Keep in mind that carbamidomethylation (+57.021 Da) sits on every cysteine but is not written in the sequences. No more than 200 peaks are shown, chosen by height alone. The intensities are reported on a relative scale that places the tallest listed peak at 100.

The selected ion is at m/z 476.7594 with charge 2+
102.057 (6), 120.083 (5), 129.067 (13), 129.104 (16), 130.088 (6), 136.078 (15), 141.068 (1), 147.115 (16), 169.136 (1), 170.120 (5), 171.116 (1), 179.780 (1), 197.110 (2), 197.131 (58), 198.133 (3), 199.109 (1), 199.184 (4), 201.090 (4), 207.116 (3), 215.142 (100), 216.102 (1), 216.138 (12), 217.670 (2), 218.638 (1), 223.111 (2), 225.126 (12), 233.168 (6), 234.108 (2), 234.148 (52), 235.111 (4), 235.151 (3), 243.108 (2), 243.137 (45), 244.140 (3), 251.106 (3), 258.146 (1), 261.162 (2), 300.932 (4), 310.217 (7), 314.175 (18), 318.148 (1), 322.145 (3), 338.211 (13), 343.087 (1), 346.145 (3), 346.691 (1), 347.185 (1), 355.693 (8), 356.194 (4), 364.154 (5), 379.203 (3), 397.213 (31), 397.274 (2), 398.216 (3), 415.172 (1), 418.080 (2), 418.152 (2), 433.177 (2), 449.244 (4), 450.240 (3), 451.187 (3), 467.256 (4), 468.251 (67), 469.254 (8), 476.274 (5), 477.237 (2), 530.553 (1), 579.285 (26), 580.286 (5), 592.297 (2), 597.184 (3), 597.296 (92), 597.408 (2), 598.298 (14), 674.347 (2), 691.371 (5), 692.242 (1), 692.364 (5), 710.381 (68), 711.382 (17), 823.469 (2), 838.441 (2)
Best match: EIIEAYSK 99%
Mods: none | Precursor error: +13.6 ppm | Share of listed intensity explained: 81% | Bond coverage: 7 of 7 | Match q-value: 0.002 | Protein: Peptidyl-prolyl cis-trans isomerase (CKN69_05290, A0A2R8A264) | Position in protein: 139-146 | Observed mass: 951.504 Da | Order not fixed by the main ion series: none
Peak identities: y_1 147.115, y_2 234.148, y_3 397.213, y_4 468.251, y_5 597.296, y_6 710.381, y_6(2+) 355.693, y_7 823.469, b_2 243.137, y_1-18 129.104, y_1-17 130.088, y_2-18 216.138, y_3-18 379.203, y_4-18 450.240, y_5-18 579.285, y_6-18 692.364, y_6-18(2+) 346.691, b_2-18 225.126, b_3-18 338.211, b_4-18 467.256, a_1 102.057, a_2 215.142, internal EA 201.090, internal AY-28 207.116, internal YS-28 223.111, internal AY 235.111, internal YS 251.106, internal IEA 314.175, internal AYS 322.145, internal EAY-18 346.145, internal EAY 364.154, internal EAYS 451.187, internal IEAY 477.237, imm(Y) 136.078, y_2 13C 235.151, b_2 13C 244.140, y_6(2+) 13C 356.194, y_3 13C 398.216, y_4 13C 469.254, y_5-18 13C 580.286, y_5 13C 598.298, y_6 13C 711.382

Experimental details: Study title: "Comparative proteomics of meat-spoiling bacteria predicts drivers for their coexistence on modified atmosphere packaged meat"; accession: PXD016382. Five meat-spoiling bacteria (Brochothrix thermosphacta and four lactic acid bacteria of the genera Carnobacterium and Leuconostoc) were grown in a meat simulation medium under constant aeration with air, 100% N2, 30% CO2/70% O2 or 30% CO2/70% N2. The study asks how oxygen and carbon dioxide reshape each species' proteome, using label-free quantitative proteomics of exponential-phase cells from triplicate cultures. Sample details: material: bacterial cells; medium: meat simulation medium; time: exponential growth phase. Protease: trypsin. The fragmentation method was HCD, and the measurements were made on Q Exactive HF-X.